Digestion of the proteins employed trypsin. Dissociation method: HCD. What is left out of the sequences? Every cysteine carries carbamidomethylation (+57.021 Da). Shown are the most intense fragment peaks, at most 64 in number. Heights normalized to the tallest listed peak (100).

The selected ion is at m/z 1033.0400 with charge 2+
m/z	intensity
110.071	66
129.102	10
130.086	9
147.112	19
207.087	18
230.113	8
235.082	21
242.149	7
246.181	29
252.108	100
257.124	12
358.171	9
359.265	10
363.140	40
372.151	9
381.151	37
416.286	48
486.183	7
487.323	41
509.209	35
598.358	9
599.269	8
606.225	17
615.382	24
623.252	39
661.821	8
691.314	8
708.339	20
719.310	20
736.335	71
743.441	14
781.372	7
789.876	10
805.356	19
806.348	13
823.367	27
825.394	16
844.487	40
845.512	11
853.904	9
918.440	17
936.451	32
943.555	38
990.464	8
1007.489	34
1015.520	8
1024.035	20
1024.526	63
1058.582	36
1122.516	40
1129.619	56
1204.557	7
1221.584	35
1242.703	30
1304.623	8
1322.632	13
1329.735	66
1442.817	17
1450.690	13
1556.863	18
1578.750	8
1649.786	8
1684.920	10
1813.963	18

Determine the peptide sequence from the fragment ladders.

The uncharged mass of the precursor at m/z 1033.0400 (2+) is 2064.065 Da.

y fragments, read from the C-terminus, starting with one water and one proton (19.018):
y1 147.112: +128.094 = K
y2 246.181: +99.069 = V
y3 359.265: +113.084 = L/I
y4 416.286: +57.021 = G
y5 487.323: +71.037 = A
y6 615.382: +128.059 = Q
y7 743.441: +128.059 = Q
y8 844.487: +101.046 = T
y9 943.555: +99.068 = V
y10 1058.582: +115.027 = D
y11 1129.619: +71.037 = A
y12 1242.703: +113.084 = L/I
y13 1329.735: +87.032 = S
y14 1442.817: +113.082 = L/I
y15 1556.863: +114.046 = N
y16 1684.920: +128.057 = Q
y17 1813.963: +129.043 = E
From: last y ion; to: whole peptide (MH+); difference: 251.11 = possibly H + N

b-ion series, N-terminus onward, starting at 1.007 (a proton):
b2 252.108: +251.101 = possibly H + N
b3 381.151: +129.043 = E
b4 509.209: +128.058 = Q
b5 623.252: +114.043 = N
b6 736.335: +113.083 = L/I
b7 823.367: +87.032 = S
b8 936.451: +113.084 = L/I
b9 1007.489: +71.038 = A
b10 1122.516: +115.027 = D
b11 1221.584: +99.068 = V
b12 1322.632: +101.048 = T
b13 1450.690: +128.058 = Q
b14 1578.750: +128.060 = Q
b15 1649.786: +71.036 = A

From these steps alone: [251.101]EQNLSLADVTQQAGLVK. L stands for leucine or isoleucine, which have the same mass.

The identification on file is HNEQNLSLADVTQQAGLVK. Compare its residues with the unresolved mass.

Gap 251.101 -> HN (251.102)
Calculated mass 2064.060 Da; observed 2064.065 Da.

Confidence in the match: secure, 99%
Interpreted peaks: 147.112 [y1], 246.181 [y2], 359.265 [y3], 416.286 [y4], 487.323 [y5], 615.382 [y6], 743.441 [y7], 844.487 [y8], 943.555 [y9], 1058.582 [y10], 1129.619 [y11], 1242.703 [y12], 1329.735 [y13], 1442.817 [y14], 1556.863 [y15], 1684.920 [y16], 1813.963 [y17], 252.108 [b2], 381.151 [b3], 509.209 [b4], 623.252 [b5], 736.335 [b6], 823.367 [b7], 936.451 [b8], 1007.489 [b9], 1122.516 [b10], 1221.584 [b11], 1322.632 [b12], 661.821 [b12^2+], 1450.690 [b13], 1578.750 [b14], 789.876 [b14^2+], 1649.786 [b15], 825.394 [b15^2+], 853.904 [b16^2+], 129.102 [y1-18], 130.086 [y1-17], 598.358 [y6-17], 235.082 [b2-17], 363.140 [b3-18], 606.225 [b5-17], 719.310 [b6-17], 805.356 [b7-18], 806.348 [b7-17], 918.440 [b8-18], 990.464 [b9-17], 1204.557 [b11-17], 1304.623 [b12-18], 781.372 [b14-17^2+], 708.339 [a6], 1024.035 [precursor-18^2+], 1024.526 [precursor-17^2+], 230.113 [TQ internal], 242.149 [AGL internal], 257.124 [QQ internal], 358.171 [TQQ internal], 372.151 [NEQ internal], 110.071 [imm. H]